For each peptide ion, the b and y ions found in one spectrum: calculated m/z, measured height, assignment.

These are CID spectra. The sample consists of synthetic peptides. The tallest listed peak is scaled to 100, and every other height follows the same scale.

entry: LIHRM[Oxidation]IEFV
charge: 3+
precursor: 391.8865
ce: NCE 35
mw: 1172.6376
mz_values: [118.086,227.175,265.155,334.189,364.234,405.713,455.252,474.242,507.281,520.335,528.787,654.317,667.371,780.455,909.497]
intensity_values: [2,1,2,2,2,1,9,1,1,3,100,1,1,1,1]
ion: ["y1","b2","y2","b5++","b3","y6++","b7++","y7++","y4","b4","b8++","y5","b5","b6","b7"]

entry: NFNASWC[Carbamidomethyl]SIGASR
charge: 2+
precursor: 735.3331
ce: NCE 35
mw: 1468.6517
mz_values: [262.119,262.151,333.188,376.162,390.210,447.199,503.294,512.237,534.231,590.326,604.777,678.312,720.310,750.356,880.341,936.436,967.373,1023.468,1080.457,1094.505,1137.478,1208.515,1208.548,1295.547]
intensity_values: [31,31,15,10,63,36,20,6,16,42,27,38,35,91,15,73,8,100,26,62,13,85,85,9]
ion: ["b2","y2","y3","b3","y4","b4","y5","y9++","b5","y6","y11++","y12++","b6","y7","b7","y8","b8","y9","b9","y10","b10","b11","y11","b12"]

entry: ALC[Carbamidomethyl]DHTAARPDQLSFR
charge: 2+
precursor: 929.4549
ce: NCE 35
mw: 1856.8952
mz_values: [322.187,345.159,409.219,460.186,498.738,522.303,545.294,547.264,580.812,597.245,604.777,631.336,650.362,668.807,698.293,699.865,725.349,757.379,765.389,769.330,837.394,840.367,842.399,862.442,996.468,1018.543,1089.580,1093.521,1160.617,1208.548,1261.665,1336.606,1398.724,1449.690,1513.751,1536.722,1673.781,1683.791]
intensity_values: [1,1,1,1,1,1,1,1,1,1,1,1,40,1,2,100,1,2,1,2,2,2,1,7,5,1,1,1,1,39,1,1,1,1,1,1,1,2]
ion: ["y2","b3","y3","b4","b9++","y4","y9++","b10++","y10++","b5","b11++","y11++","y5","b12++","b6","y12++","b13++","y13++","y6","b7","y14++","b8","b15++","y7","b9","y8","y9","b10","y10","b11","y11","b12","y12","b13","y13","b14","y14","b15"]